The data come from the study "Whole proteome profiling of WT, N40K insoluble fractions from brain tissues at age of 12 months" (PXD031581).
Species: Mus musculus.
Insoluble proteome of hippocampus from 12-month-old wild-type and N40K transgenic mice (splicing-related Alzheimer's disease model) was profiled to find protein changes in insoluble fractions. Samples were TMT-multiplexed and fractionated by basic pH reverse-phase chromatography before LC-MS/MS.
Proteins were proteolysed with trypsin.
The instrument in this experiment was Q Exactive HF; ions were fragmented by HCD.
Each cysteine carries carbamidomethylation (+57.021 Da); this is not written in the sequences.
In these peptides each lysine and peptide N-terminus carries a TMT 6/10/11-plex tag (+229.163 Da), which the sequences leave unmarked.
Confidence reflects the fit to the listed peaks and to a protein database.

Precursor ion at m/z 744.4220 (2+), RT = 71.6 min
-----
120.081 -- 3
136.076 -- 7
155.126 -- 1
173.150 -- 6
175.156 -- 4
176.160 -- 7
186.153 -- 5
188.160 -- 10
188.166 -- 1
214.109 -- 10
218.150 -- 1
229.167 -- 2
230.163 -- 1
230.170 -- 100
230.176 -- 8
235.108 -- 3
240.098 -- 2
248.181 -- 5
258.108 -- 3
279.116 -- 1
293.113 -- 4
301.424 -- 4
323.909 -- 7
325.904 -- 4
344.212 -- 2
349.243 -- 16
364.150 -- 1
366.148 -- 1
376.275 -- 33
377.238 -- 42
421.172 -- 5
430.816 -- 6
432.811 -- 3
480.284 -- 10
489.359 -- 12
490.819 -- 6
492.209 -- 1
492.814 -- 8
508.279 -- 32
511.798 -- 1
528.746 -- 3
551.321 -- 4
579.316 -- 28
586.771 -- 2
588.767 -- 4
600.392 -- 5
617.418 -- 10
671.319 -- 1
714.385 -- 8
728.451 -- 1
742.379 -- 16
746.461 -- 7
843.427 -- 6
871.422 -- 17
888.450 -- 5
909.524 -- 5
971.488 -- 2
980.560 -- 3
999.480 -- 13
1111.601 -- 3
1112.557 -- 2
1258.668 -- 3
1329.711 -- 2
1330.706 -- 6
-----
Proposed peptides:
1) FMAYEQIK (near certain)
Formula: C64[13C]8H112N12[15N]2O17S | Calculated mass: 1486.8260 Da | Precursor error: +2.3 ppm | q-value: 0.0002 | Species: Mus musculus | Observed mass: 1486.829 Da | Stretches of unproven order: none
Peak identities: y1 at 376.275; y2 at 489.359; y3 at 617.418; y4 at 746.461; y5 at 909.524; y6 at 980.560; y7 at 1111.601; b1 at 377.238; b2 at 508.279; b3 at 579.316; b4 at 742.379; b5 at 871.422; b6 at 999.480; b7 at 1112.557; y3-NH3 at 600.392; y4-H2O at 728.451; a1 at 349.243; a2 at 480.284; a3 at 551.321; a4 at 714.385; a5 at 843.427; a6 at 971.488; int AY at 235.108; int EQ-H2O at 240.098; int EQ at 258.108; int YE at 293.113; int AYE at 364.150; int MAY at 366.148; int YEQ at 421.172; int AYEQ at 492.209; imm(F) at 120.081; imm(Y) at 136.076; cleaved tag at 230.170